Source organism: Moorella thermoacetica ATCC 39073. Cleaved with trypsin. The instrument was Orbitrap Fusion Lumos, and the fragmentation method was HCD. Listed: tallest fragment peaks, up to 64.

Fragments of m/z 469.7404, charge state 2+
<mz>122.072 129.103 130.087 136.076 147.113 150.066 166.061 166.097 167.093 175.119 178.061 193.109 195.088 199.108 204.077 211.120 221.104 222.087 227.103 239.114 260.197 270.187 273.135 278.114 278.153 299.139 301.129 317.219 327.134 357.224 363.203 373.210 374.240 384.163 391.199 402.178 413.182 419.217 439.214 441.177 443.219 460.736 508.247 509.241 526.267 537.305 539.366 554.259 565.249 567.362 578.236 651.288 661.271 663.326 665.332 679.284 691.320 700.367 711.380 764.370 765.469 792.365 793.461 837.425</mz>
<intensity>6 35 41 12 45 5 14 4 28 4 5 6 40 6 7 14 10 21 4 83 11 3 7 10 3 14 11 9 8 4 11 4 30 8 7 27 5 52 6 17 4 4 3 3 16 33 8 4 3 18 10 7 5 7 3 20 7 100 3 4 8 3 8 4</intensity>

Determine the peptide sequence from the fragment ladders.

With a charge of 2+, the precursor at m/z 469.7404 amounts to 937.466 Da as a neutral molecule.

We read the y series from the C-terminus, starting from water plus a proton (19.018):
y1 147.113: +128.095 = K
y2 260.197: +113.084 = L/I
y3 317.219: +57.022 = G
y4 374.240: +57.021 = G
y5 537.305: +163.065 = Y
y6 700.367: +163.062 = Y
y7 837.425: +137.058 = H
Delta mass, final y ion to intact peptide (MH+): 101.05 = T

For the b series, read from the N-terminus and start from a proton (1.007):
b2 239.114: +238.107 = a gap that fits H + T (order open)
b3 402.178: +163.064 = Y
b ion 679.284: +277.106 = a gap that fits N + Y (order open)
b ion 792.365: +113.081 = L/I
Difference between MH+ less water and the last b ion: 128.10 = K

Record: peptide THYYGGIK, matched; mass 937.466 Da, calculated. The steps do not tell L from I, so the letters chosen there are not shown by the ladders.

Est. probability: 99%
Peaks accounted for: 700.367 y6+, 239.114 b2+, 419.217 y7++, 147.113 y1+, 130.087 y1-NH3+, 129.103 y1-H2O+, 537.305 y5+, 374.240 y4+, 402.178 b3+, 679.284 b6+, 441.177 int YYGG, 211.120 a2+, 299.139 int YY-CO, 136.076 immonium Y, 301.129 int HY, 260.197 y2+, 278.114 int YGG, 221.104 b2-H2O+, 317.219 y3+, 384.163 b3-H2O+, 327.134 int YY, 273.135 int HY-CO, 391.199 int YGGI, 651.288 a6+, 661.271 b6-H2O+, 837.425 y7+, 764.370 a7+, 460.736 p-H2O++, 792.365 b7+
Another precursor seems to contribute: SLRPLPEK/2 at m/z 470.29, with 357.224 b3+, 373.210 y3+, 567.362 b5+, 793.461 b7+